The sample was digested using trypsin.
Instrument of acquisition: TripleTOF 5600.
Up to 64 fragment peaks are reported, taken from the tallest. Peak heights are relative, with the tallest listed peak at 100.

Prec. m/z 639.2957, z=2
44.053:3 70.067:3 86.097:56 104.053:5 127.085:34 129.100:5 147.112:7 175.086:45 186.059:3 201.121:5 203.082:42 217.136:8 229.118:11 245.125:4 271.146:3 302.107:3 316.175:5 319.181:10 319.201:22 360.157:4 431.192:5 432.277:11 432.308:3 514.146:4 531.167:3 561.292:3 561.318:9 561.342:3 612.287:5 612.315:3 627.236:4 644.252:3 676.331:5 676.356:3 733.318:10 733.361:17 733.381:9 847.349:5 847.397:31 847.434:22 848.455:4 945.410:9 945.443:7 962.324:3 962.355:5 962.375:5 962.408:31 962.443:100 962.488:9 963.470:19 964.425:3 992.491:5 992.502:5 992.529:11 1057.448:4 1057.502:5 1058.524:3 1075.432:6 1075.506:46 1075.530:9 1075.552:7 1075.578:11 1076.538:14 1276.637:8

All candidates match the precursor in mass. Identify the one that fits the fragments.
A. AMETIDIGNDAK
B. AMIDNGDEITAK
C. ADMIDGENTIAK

B
How many b and y ions does each candidate match? 4 for A, 12 for B and 4 for C.

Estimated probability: 0.99
Ion assignments:
- 86.097: immonium L/I
- 104.053: immonium M
- 129.100: y(1)-H2O+
- 147.112: y(1)+
- 175.086: a(2)+
- 201.121: y(2)-NH3+
- 203.082: b(2)+
- 229.118: internal-ID
- 316.175: b(3)+
- 319.201: y(3)+
- 360.157: internal-MID
- 431.192: b(4)+
- 432.277: y(4)+
- 561.318: y(5)+
- 676.356: y(6)+
- 733.381: y(7)+
- 847.434: y(8)+
- 945.410: y(9)-NH3+
- 962.443: y(9)+
- 1057.502: y(10)-H2O+
- 1058.524: y(10)-NH3+
- 1075.530: y(10)+